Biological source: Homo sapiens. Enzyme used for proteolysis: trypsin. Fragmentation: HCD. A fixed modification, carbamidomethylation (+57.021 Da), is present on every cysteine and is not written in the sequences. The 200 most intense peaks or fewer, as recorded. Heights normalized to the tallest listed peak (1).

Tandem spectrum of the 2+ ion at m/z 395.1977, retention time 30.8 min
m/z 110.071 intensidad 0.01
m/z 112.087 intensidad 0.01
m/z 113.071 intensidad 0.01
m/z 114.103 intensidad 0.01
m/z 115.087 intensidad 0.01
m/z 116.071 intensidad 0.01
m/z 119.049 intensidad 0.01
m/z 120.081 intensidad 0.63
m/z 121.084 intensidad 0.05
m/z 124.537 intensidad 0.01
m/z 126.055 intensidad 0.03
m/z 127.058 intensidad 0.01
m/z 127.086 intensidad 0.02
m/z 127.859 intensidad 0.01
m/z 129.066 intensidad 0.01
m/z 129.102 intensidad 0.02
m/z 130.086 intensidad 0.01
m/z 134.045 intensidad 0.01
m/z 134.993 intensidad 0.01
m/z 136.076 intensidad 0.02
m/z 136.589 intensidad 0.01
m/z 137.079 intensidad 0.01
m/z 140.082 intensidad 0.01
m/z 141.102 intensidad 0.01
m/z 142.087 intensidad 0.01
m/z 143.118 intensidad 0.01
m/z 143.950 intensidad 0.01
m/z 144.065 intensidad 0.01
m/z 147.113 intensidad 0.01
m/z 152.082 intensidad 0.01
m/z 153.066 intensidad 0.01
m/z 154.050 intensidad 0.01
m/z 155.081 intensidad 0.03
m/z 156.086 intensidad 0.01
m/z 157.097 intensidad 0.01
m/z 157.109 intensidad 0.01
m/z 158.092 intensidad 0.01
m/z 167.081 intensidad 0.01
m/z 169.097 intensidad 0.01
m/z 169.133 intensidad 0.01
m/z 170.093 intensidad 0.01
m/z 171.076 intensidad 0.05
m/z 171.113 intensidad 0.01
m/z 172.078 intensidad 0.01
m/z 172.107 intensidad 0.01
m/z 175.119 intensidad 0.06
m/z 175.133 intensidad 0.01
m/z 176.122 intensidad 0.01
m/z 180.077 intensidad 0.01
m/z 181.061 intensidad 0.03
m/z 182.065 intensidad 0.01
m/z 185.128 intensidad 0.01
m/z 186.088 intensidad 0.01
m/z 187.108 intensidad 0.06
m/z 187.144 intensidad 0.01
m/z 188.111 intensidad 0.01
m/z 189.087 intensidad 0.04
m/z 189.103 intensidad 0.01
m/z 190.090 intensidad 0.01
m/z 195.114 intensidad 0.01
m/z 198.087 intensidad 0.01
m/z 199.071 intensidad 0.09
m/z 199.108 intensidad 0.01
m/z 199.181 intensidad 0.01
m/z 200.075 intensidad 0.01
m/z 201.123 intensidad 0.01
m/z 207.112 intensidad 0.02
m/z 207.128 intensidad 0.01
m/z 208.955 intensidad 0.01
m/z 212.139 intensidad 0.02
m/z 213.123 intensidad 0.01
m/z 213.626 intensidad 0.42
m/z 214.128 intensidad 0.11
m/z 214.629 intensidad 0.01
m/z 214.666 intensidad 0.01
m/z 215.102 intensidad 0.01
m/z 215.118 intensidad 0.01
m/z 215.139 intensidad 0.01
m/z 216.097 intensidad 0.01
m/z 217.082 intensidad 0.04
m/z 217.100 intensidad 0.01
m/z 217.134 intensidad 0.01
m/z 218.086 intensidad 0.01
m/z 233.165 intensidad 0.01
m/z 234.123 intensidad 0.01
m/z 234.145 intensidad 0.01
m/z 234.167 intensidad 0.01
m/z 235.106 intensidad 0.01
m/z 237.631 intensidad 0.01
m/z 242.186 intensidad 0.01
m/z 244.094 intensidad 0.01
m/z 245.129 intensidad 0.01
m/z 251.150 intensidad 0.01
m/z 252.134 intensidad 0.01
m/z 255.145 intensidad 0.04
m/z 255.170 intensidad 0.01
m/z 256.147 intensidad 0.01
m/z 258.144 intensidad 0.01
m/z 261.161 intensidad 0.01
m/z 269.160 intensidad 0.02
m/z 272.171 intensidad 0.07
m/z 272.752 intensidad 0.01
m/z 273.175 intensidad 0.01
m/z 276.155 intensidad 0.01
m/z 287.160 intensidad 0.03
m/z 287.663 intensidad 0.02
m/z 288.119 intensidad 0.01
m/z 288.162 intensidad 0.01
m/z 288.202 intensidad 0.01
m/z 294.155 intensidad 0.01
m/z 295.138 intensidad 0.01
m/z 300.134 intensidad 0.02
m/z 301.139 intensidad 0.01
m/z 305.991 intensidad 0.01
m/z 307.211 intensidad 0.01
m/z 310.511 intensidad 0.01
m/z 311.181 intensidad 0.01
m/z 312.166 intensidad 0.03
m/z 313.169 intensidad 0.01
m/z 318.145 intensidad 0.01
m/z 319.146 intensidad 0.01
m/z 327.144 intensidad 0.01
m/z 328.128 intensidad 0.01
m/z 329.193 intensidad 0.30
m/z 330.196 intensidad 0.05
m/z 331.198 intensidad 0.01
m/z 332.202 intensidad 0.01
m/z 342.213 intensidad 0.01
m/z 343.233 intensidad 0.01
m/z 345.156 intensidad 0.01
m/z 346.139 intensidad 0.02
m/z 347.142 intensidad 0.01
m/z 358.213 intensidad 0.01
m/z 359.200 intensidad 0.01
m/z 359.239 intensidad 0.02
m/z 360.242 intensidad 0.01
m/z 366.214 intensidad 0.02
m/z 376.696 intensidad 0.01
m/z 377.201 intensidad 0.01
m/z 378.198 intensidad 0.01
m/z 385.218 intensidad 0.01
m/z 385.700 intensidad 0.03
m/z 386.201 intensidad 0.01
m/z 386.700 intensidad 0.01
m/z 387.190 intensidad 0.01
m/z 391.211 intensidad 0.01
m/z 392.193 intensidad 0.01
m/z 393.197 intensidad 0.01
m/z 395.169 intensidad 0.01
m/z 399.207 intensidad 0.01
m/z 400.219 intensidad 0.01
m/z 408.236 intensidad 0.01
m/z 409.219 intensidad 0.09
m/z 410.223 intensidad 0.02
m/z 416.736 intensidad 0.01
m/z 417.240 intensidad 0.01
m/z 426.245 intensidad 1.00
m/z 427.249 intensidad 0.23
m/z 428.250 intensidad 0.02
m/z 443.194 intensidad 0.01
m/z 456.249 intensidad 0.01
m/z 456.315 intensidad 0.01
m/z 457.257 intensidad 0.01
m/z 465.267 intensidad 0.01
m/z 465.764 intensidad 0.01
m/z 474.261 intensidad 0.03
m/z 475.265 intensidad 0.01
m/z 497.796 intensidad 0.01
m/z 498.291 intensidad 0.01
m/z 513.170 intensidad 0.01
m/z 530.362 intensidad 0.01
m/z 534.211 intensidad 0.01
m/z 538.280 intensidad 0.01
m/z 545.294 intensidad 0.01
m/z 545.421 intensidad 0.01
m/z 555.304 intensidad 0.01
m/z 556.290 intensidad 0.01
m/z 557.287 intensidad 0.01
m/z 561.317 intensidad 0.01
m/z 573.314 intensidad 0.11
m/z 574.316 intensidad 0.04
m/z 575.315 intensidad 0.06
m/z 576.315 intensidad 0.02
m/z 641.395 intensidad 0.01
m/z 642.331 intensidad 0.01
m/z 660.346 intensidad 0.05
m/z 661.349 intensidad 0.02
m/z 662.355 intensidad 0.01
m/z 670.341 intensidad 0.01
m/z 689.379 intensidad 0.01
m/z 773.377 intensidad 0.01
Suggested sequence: Q[+0.9840]SFPGPR (confidence 0.99)
Mods: deamidation on Q1
Formula: C35H52N10O11
Monoisotopic mass: 788.3817 Da
Share of listed intensity explained: 82%
Bonds covered: 6 of 6
Species: Homo sapiens
Interpreted peaks:
426.245 → y4
120.081 → Imm-F
213.626 → y4++
329.193 → y3
427.249 → y4 13C
573.314 → y5
214.128 → y4++ 13C
409.219 → y4-NH3
199.071 → b2-H2O
272.171 → y2
175.119 → y1
121.084 → Imm-F 13C
660.346 → y6
330.196 → y3 13C
189.087 → a2
574.316 → y5 13C
217.082 → b2
255.145 → y2-NH3
287.160 → y5++
312.166 → y3-NH3
155.081 → internal PG
207.112 → internal SF-CO
428.250 → y4 13C2
661.349 → y6 13C
127.086 → internal PG-CO
346.139 → b3-H2O
287.663 → y5++ 13C
410.223 → y4-NH3 13C
556.290 → y5-NH3
217.134 → internal FP-CO
214.629 → y4++ 13C2
311.181 → y3-H2O
158.092 → y1-NH3
200.075 → b2-H2O 13C
273.175 → y2 13C
408.236 → y4-H2O
256.147 → y2-NH3 13C
331.198 → y3 13C2
245.129 → internal FP
252.134 → internal PGP
112.087 → Imm-R-NH3
157.109 → y1-H2O
218.086 → b2 13C
347.142 → b3-H2O 13C
190.090 → a2 13C
642.331 → y6-H2O
662.355 → y6 13C2
288.162 → y5++ 13C2
443.194 → b4-H2O
332.202 → y3 13C3
313.169 → y3-NH3 13C
235.106 → internal SF
176.122 → y1 13C
156.086 → internal PG 13C